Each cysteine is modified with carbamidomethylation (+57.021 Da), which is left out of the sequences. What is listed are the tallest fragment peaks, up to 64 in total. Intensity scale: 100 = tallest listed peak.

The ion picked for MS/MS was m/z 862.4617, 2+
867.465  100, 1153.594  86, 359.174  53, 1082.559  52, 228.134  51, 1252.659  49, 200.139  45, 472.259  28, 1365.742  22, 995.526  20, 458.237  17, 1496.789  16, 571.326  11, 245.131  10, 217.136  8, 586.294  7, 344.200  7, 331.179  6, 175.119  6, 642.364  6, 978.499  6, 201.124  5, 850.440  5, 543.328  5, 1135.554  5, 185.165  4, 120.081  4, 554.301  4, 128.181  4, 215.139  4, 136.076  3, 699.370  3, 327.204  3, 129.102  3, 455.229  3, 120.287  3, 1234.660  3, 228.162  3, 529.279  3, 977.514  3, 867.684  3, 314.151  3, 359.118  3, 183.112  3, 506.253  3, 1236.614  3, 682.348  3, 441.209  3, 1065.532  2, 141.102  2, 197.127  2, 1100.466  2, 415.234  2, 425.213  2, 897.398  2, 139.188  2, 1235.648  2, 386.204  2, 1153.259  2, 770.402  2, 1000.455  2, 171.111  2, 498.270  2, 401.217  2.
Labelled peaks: int VA at 171.111 | y1 at 175.119 | a2 at 200.139 | int IM-CO at 217.136 | b2 at 228.134 | int IM at 245.131 | a3 at 331.179 | int MLV at 344.200 | b3 at 359.174 | int VASQ at 386.204 | y3 at 401.217 | int MLVA at 415.234 | y4-NH3 at 441.209 | b4-NH3 at 455.229 | y4 at 458.237 | b4 at 472.259 | y9^2+ at 498.270 | a5 at 543.328 | b5-NH3 at 554.301 | b5 at 571.326 | y5 at 586.294 | b6 at 642.364 | y6-NH3 at 682.348 | y8-NH3 at 850.440 | y8 at 867.465 | y9-H2O at 977.514 | y9-NH3 at 978.499 | y9 at 995.526 | y10-NH3 at 1065.532 | y10 at 1082.559 | y11 at 1153.594 | y12-H2O at 1234.660 | y12-NH3 at 1235.648 | y12 at 1252.659 | y13 at 1365.742 | y14 at 1496.789
Interpretation: NIMLVASQPALQGPER (near certain)
PTMs: none
Error: +0.1 ppm
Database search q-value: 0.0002
Organism: Homo sapiens
Neutral mass: 1722.909 Da
Peptide ends: one end was not made by the enzyme
Order taken from the database: N1-I2, P9-L11, P14-E15

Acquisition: Organism: Homo sapiens. Kidney biopsies from children and adults with idiopathic nephrotic syndrome, classified as minimal change disease or focal segmental glomerulosclerosis across three age groups, were laser-microdissected into glomeruli and tubulointerstitium and analysed by label-free proteomics. The aim was to find proteomic patterns related to histological pattern and age. Sample details: material: laser-microdissected kidney biopsy tissue (FFPE); clinical group: idiopathic nephrotic syndrome. Digest: trypsin. Acquisition details: instrument Orbitrap Exploris 480, fragmentation HCD.